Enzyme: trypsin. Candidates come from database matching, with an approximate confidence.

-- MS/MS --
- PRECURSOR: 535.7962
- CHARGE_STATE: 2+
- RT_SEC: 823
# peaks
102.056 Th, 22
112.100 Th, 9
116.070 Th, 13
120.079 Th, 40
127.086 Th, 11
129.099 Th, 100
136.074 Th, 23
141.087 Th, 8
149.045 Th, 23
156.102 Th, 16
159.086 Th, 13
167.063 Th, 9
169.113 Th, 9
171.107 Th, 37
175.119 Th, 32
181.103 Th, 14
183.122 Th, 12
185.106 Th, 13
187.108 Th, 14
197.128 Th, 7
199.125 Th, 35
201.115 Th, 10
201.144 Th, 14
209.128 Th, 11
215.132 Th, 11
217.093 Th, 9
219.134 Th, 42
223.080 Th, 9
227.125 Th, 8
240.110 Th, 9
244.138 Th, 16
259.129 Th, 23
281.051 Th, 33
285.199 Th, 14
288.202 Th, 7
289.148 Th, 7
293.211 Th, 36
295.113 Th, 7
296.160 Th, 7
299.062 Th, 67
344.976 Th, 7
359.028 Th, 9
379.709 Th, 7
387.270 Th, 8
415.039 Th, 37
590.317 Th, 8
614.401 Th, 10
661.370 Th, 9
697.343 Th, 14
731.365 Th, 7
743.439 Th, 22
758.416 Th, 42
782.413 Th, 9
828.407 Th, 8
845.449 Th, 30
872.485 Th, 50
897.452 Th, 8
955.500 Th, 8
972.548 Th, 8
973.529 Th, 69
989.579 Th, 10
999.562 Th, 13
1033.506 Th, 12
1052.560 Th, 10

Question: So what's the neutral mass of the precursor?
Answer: Applying (m/z − 1.00728) × 2 yields 1069.578 Da.

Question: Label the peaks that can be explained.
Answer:
973.529,y8
872.485,y7
175.119,y1
743.439,y6
102.056,E immonium
614.401,y5
387.270,y3
288.202,y2

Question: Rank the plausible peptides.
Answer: PTEENIVIR (very strong, 99%)

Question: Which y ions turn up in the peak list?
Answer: y1, y2, y3, y5, y6, y7 and y8.

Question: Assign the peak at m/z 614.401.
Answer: m/z 614.401 corresponds to y5, i.e. the last 5 residues (NIVIR), charge 1+.

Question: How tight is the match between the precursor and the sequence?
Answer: With a calculated m/z of 535.7957, the error comes to +1.0 ppm.